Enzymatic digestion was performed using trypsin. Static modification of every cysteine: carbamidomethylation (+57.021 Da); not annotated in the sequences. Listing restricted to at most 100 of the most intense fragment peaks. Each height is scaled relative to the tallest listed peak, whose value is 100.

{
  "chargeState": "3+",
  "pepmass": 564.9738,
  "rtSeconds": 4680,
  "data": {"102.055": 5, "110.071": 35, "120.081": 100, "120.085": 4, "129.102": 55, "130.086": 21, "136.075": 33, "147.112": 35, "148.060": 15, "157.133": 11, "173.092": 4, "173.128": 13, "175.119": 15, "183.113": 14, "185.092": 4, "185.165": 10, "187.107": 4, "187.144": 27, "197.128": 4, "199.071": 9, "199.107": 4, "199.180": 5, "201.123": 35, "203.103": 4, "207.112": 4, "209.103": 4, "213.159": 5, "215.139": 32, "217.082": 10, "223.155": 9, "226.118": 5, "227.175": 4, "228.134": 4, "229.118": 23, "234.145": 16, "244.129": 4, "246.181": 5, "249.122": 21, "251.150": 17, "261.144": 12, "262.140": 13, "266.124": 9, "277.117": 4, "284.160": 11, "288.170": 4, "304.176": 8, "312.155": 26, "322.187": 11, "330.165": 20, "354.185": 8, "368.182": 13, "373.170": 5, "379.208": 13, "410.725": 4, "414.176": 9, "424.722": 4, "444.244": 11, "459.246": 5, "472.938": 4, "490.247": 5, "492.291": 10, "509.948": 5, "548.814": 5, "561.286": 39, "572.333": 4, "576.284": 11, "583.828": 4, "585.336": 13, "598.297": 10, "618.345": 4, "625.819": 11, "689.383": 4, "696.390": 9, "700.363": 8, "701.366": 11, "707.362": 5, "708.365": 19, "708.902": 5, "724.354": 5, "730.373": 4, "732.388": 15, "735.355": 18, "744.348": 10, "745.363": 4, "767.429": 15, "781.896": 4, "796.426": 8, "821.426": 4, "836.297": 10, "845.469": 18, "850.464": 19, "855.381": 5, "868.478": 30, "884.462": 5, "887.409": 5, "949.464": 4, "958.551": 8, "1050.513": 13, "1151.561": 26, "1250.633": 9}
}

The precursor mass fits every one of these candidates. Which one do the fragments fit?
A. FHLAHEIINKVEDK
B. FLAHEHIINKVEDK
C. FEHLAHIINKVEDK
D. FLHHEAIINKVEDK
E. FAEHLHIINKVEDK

C, namely FEHLAHIINKVEDK.

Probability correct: 99%
Peak identities:
102.06: immonium E
110.07: immonium H
120.08: immonium F
129.10: y1-H2O
130.09: y1-NH3
147.11: y1
244.13: y2-H2O
249.12: a2
262.14: y2
277.12: b2
322.19: int(HLA)
368.18: b6 2+
373.17: y3-H2O
414.18: b3
424.72: b7 2+
459.25: int(HLAH)
472.94: y12 3+
490.25: y4
583.83: y10 2+
598.30: b5
618.35: y5
707.36: a6
708.90: y12 2+
732.39: y6
735.36: b6
845.47: y7
958.55: y8